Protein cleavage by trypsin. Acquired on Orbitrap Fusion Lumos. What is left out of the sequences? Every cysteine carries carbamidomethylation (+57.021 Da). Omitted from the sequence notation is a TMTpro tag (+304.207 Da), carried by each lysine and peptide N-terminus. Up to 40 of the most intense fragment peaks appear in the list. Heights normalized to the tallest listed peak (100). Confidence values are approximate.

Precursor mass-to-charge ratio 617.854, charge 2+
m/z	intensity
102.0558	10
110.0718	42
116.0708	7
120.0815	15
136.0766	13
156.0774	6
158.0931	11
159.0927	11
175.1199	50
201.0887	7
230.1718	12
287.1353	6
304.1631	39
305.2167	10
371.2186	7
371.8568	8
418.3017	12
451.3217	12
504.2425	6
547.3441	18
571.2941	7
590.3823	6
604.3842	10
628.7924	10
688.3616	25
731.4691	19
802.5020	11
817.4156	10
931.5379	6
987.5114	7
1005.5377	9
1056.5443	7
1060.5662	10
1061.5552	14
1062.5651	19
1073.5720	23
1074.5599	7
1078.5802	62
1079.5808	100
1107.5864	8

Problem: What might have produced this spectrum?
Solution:
#1 LEALAEER (confidence 99%)

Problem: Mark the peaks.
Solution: 175.12 y1 +R, 304.16 y2 +E, 504.24 y4 +AE, 688.36 y6 +AL, 817.42 y7 +E, 418.30 b1 +L, 547.34 b2 +E, 731.47 b4 +AL, 802.50 b5 +A, 931.54 b6 +E, 158.09 y1-NH3, 287.14 y2-NH3, 590.38 a3, 102.06 imm E, 305.22 tag ion

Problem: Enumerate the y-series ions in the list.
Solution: y1, y2, y4, y6 and y7.

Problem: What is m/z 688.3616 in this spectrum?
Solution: m/z 688.3616: y6, the last 6 residues (ALAEER), charge 1+.

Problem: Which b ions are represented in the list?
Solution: b1, b2, b4, b5 and b6.